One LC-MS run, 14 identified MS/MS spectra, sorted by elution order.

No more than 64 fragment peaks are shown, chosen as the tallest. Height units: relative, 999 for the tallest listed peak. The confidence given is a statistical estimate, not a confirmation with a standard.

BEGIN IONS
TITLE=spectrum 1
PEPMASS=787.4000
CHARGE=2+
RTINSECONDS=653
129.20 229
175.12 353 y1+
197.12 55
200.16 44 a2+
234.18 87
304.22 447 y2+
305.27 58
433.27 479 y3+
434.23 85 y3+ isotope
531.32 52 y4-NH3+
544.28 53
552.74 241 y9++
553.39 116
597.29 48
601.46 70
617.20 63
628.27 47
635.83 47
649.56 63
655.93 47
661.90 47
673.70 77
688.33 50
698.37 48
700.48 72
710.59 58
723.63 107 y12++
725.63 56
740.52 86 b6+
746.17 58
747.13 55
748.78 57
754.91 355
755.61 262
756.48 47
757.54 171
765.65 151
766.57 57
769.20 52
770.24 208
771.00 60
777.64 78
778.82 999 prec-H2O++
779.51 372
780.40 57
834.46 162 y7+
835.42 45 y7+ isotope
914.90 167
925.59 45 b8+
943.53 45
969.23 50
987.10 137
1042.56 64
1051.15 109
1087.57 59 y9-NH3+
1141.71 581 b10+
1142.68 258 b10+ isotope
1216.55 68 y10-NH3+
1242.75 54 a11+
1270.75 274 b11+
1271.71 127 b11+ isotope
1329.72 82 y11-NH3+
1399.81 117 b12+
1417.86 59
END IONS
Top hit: KVLENRGQTDEER
Reliability: 99%
Calculated monoisotopic mass: 1572.7856 Da; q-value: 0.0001

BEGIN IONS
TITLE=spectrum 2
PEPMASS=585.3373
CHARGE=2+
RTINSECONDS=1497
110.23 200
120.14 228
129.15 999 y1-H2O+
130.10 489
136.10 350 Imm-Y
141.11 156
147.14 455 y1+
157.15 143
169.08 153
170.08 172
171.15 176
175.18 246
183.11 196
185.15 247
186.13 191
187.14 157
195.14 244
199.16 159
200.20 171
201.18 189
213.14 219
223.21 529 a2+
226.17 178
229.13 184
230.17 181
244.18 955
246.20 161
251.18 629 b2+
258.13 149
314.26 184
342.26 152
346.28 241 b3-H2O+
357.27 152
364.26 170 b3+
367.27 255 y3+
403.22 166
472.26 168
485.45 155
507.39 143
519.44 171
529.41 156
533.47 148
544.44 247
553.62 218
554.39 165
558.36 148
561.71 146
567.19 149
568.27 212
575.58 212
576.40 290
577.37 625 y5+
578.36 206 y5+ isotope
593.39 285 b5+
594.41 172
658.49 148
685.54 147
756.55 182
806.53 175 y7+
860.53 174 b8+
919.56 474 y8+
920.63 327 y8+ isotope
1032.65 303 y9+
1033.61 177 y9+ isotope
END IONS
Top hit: HLITQPIGYK
Reliability: 99%
Calculated monoisotopic mass: 1168.6604 Da; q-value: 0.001

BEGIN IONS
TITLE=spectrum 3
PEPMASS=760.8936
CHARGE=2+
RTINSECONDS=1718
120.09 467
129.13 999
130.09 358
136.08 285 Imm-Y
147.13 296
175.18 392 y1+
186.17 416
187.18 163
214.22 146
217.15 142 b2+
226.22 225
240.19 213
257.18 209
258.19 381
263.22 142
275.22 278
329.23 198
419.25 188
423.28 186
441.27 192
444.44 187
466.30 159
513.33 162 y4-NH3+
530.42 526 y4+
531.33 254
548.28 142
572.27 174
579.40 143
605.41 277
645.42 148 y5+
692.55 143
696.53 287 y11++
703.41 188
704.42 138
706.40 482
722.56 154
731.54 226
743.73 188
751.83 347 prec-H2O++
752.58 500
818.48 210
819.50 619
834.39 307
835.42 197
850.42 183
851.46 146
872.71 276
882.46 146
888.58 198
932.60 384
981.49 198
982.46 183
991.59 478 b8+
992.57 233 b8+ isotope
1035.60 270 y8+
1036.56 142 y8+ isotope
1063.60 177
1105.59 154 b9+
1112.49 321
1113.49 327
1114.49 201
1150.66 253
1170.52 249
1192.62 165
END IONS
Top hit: ESLRYQVDNLQR
Reliability: 99%
Calculated monoisotopic mass: 1519.7743 Da; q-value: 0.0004

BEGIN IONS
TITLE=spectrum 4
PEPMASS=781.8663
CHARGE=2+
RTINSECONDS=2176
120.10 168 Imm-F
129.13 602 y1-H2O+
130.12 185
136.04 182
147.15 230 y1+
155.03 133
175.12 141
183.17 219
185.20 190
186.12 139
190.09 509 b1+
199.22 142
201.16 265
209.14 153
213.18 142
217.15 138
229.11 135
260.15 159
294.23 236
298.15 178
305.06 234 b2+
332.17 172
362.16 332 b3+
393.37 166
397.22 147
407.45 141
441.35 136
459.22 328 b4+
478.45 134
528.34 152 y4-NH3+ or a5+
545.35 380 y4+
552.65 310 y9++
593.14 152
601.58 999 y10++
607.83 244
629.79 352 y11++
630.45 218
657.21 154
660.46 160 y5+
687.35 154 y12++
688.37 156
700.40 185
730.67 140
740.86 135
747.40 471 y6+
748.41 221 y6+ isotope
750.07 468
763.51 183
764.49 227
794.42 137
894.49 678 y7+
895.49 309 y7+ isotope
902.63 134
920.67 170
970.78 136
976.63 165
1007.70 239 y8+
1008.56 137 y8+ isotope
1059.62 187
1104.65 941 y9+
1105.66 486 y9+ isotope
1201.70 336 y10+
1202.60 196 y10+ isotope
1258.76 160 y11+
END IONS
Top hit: (+42.01)-M(+15.99)DGPPLFSDQNRK
Reliability: 99%
Calculated monoisotopic mass: 1561.7195 Da; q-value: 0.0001

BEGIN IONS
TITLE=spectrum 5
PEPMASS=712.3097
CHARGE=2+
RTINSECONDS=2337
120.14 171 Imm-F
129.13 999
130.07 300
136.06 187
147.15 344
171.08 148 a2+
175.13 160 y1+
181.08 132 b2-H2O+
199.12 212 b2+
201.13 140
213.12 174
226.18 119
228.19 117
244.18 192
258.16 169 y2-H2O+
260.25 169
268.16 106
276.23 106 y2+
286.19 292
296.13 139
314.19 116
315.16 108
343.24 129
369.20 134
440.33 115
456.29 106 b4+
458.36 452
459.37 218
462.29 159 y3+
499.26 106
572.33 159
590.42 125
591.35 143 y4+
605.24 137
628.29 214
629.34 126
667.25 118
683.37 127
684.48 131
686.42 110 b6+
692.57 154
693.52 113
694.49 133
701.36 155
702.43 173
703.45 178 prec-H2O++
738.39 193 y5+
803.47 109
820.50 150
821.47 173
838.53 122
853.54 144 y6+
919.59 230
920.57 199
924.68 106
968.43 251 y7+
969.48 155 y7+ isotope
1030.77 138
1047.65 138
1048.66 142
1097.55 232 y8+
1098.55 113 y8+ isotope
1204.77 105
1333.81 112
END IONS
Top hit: (-17.03)-QSKEDDFEWTR
Reliability: 99%
Calculated monoisotopic mass: 1422.6052 Da; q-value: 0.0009

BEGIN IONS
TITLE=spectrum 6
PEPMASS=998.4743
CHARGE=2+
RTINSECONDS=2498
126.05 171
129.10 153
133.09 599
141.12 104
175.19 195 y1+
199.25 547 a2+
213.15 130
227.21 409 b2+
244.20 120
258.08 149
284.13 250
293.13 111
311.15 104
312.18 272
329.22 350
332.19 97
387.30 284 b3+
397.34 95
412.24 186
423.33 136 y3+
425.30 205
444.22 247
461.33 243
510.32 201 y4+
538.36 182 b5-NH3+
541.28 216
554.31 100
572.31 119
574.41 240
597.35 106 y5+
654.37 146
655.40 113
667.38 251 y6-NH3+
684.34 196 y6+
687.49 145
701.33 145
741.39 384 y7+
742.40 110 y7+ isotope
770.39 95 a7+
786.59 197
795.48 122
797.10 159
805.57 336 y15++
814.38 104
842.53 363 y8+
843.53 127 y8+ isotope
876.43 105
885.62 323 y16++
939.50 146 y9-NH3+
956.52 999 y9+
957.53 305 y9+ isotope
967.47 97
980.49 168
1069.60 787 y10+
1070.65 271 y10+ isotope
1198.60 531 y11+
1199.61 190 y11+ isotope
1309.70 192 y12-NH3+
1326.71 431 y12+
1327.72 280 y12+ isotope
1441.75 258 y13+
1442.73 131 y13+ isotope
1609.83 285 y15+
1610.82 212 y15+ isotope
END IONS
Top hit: IIC(+57.02)PADQEINTGSSSTFR
Reliability: 99%
Calculated monoisotopic mass: 1994.9368 Da; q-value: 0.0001

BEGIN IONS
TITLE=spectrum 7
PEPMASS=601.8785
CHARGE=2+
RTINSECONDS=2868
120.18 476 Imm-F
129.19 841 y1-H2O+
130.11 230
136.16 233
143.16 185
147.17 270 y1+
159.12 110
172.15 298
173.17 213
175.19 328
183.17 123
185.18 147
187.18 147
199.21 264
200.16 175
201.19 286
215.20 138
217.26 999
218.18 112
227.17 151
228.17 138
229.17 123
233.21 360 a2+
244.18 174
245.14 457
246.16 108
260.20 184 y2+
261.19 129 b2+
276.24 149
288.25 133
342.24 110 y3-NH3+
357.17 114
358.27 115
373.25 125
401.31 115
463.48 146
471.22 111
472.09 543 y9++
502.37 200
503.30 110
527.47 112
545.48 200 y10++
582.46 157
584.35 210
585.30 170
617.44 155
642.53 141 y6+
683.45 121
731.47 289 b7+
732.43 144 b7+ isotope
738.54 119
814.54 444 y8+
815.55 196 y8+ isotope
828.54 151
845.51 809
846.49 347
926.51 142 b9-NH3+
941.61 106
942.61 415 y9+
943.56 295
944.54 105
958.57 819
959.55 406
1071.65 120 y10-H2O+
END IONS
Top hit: LFKGDLGLVLK
Reliability: 99%
Calculated monoisotopic mass: 1201.7434 Da; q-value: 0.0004

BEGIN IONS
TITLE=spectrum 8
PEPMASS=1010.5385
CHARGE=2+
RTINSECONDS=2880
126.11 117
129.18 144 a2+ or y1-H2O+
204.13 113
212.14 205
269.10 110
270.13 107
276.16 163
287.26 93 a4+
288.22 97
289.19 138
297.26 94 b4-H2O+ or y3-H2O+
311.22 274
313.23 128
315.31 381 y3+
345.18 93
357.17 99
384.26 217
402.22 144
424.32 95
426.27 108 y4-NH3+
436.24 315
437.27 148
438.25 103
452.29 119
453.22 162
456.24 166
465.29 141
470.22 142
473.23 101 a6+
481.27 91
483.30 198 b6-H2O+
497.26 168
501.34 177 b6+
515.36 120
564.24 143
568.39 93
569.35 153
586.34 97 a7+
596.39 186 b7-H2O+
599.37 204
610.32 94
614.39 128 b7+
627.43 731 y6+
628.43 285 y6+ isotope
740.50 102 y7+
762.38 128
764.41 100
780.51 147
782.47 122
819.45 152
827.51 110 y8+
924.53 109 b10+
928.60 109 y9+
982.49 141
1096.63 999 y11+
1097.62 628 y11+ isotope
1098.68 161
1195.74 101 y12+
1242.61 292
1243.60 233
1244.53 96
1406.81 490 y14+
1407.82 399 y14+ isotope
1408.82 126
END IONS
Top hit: VGGTADLPNVPATSLPSQPAK
Reliability: 90%
Calculated monoisotopic mass: 2019.0637 Da; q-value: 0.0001

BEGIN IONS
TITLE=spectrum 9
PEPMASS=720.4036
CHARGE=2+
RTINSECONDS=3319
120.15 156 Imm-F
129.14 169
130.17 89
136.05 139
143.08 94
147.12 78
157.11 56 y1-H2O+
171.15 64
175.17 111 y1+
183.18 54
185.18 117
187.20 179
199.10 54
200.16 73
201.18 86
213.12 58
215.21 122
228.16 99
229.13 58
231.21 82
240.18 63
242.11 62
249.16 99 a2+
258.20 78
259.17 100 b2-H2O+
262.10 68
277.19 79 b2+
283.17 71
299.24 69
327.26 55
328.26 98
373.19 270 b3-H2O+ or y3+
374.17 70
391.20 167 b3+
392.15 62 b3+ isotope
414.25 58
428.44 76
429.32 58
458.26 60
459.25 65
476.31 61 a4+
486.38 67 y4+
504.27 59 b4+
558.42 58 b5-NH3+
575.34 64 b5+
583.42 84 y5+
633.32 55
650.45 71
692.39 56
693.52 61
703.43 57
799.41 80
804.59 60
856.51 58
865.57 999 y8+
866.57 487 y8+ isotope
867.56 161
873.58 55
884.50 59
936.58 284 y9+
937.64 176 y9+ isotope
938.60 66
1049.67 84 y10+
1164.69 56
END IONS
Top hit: EFNLAPANPIVVR
Reliability: 99%
Calculated monoisotopic mass: 1438.7932 Da; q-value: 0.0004

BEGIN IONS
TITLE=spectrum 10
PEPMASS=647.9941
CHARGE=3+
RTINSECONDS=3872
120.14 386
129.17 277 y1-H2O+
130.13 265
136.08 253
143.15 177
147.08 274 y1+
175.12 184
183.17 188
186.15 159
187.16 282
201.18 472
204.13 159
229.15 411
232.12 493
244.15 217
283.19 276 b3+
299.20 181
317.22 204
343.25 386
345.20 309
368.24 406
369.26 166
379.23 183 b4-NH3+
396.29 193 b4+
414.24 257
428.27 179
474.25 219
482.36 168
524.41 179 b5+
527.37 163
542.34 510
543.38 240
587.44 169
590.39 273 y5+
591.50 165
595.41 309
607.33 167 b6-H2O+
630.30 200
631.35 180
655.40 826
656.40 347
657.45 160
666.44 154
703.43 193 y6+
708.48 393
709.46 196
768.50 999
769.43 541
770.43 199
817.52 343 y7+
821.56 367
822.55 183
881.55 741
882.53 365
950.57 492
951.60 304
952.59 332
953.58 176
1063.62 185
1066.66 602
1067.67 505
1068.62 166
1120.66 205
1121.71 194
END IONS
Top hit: (-17.03)-QGNIQTIC(+57.02)NLNINLSEK
Reliability: 90%
Calculated monoisotopic mass: 1940.9626 Da; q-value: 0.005

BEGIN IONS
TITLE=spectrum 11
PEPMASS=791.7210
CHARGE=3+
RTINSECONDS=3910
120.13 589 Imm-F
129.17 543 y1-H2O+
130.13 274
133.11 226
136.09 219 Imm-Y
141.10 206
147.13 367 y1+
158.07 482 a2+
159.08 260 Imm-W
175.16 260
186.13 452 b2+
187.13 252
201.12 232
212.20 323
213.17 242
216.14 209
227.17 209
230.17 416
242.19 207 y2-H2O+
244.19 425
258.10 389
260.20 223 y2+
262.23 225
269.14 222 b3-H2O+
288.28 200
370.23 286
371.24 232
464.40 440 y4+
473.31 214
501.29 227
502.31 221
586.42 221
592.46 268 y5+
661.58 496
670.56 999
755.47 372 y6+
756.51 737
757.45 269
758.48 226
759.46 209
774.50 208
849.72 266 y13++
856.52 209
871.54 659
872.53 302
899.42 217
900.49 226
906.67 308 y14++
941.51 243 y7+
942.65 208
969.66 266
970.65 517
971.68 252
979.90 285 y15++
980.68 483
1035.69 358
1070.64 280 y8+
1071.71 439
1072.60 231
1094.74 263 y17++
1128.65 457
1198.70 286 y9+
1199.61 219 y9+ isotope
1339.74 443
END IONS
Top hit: NATQFNEQELQEWYKGFLK
Reliability: 99%
Calculated monoisotopic mass: 2372.1437 Da; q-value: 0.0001

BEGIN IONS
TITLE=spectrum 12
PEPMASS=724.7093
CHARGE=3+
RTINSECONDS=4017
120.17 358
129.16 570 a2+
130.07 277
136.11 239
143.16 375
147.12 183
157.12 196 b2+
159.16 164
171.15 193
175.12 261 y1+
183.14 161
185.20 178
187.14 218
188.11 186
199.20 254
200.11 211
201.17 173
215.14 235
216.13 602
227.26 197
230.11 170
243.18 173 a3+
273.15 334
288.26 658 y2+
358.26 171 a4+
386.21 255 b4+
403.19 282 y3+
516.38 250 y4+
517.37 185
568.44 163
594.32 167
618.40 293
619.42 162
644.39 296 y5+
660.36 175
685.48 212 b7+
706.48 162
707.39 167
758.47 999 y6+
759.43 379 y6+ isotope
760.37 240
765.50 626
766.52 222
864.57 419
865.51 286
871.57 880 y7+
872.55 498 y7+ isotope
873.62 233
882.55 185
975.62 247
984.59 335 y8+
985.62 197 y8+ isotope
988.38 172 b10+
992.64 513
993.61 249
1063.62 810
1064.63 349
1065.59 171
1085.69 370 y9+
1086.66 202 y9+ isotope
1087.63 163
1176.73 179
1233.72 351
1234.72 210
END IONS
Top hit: GVNDGLESSEVTIINQIDLR
Reliability: 99%
Calculated monoisotopic mass: 2171.1070 Da; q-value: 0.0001

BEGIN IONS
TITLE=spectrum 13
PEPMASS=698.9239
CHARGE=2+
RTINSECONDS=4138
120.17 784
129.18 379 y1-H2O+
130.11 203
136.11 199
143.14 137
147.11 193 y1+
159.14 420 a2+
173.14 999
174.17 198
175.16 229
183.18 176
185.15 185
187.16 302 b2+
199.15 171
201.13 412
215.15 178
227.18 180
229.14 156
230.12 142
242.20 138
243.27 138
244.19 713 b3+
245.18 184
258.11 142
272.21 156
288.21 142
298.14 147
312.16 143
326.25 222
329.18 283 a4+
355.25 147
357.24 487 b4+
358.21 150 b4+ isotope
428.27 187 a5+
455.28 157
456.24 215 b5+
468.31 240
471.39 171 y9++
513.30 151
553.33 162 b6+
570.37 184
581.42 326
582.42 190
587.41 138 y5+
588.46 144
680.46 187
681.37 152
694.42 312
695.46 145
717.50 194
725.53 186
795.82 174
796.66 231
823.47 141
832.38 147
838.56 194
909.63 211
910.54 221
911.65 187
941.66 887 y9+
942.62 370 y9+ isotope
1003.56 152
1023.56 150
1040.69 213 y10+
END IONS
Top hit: DAGLVPSAVLILTK
Reliability: 99%
Calculated monoisotopic mass: 1395.8337 Da; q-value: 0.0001

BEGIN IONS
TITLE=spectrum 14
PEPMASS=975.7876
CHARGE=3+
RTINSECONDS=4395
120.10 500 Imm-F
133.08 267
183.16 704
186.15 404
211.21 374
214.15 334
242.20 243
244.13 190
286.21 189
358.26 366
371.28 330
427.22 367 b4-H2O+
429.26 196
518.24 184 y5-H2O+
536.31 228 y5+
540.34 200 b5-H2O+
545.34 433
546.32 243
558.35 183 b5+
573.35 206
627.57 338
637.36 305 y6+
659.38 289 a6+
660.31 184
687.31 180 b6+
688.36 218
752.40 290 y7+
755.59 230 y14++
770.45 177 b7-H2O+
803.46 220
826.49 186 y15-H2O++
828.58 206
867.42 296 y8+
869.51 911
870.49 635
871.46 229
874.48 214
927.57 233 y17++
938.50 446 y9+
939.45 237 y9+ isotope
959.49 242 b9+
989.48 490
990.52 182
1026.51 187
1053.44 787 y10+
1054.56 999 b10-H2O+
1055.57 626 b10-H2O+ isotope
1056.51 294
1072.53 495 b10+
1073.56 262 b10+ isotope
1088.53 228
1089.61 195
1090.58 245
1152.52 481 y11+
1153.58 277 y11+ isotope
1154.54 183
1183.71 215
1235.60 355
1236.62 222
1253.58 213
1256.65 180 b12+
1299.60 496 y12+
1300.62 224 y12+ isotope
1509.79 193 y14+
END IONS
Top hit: ESIDLETGNLLAC(+57.02)PIFVDADDTGM(+15.99)NAK
Reliability: 99%
Calculated monoisotopic mass: 2924.3420 Da; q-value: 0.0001

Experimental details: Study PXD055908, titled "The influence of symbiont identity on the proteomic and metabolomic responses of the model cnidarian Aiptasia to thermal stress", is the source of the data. Derived from Exaiptasia diaphana. Recorded for this sample: material: host tissue fraction (symbionts removed). Digest: trypsin. Instrument: Orbitrap Fusion Lumos (fragmentation by HCD). Fragment masses are of low resolution, good to about 0.5 m/z.